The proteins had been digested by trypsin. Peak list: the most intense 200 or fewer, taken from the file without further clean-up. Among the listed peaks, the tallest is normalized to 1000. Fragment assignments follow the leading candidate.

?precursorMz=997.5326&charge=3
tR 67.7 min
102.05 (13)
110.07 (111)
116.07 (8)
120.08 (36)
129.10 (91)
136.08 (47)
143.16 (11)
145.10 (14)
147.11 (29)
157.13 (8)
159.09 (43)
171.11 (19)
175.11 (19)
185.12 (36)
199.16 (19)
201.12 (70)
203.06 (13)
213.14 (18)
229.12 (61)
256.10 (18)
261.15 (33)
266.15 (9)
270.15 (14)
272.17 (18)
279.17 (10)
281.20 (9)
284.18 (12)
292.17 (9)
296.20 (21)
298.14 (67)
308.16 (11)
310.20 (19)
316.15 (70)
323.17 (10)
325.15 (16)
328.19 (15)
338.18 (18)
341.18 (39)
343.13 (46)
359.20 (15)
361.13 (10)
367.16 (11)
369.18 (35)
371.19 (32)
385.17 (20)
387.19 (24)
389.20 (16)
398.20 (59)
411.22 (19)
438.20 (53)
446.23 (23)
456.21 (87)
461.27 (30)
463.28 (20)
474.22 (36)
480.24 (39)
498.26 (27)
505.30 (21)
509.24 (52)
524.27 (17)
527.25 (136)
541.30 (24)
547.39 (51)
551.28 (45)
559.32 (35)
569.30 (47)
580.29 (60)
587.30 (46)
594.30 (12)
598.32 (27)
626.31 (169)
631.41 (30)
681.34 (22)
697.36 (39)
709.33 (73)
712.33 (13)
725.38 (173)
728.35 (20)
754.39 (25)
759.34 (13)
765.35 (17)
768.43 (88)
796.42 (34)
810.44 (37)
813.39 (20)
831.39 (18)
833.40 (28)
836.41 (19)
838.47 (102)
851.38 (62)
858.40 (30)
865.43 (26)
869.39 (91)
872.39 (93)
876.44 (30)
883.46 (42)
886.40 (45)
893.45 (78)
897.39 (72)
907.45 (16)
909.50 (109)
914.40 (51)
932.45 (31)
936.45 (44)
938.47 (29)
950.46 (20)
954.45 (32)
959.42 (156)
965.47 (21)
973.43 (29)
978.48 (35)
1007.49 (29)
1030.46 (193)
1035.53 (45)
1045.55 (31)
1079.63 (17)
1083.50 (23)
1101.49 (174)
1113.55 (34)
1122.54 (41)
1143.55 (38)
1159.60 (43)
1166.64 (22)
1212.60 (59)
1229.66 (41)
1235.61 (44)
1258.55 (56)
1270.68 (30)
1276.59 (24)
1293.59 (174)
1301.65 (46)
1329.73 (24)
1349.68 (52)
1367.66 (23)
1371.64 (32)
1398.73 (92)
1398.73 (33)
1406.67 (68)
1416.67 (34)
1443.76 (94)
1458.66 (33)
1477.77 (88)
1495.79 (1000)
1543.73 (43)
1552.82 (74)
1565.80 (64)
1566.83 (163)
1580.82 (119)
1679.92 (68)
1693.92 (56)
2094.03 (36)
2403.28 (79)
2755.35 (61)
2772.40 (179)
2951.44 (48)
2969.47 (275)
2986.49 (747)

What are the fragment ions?
147.11 is y1+ | 461.27 is y4+ | 768.43 is y7+ | 883.46 is y8+ | 1159.60 is y10+ | 1398.73 is y13+ | 1566.83 is y15+ | 1679.92 is y16+ | 229.12 is b2+ | 316.15 is b3+ | 387.19 is b4+ | 474.22 is b5+ | 587.30 is b6+ | 1113.55 is b11+ | 1212.60 is b12+ | 1495.79 is b15+ | 129.10 is y1-H2O+ | 1329.73 is y26-NH3++ | 298.14 is b3-H2O+ | 369.18 is b4-H2O+ | 456.21 is b5-H2O+ | 569.30 is b6-H2O+ | 1477.77 is b15-H2O+ | 201.12 is a2+ | 266.15 is internal-APP | 328.19 is internal-VEV | 361.13 is internal-N(deam)SAS | 398.20 is internal-PSNV | 626.31 is internal-PSNVEV | 102.05 is immonium E | 110.07 is immonium H | 136.08 is immonium Y

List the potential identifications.
1. LN(deam)SASIPSNVEVVIAPPAAYLDHAVSLNK: confident

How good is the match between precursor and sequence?
The error is 0.0 ppm relative to the theoretical m/z of 997.5326.

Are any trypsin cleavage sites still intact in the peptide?
It has none.

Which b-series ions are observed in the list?
b2, b3, b4, b5, b6, b11, b12 and b15.

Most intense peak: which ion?
The peak at m/z 1495.79 comes from b15+, that is, the first 15 residues (LNSASIPSNVEVVIA), charge 1+.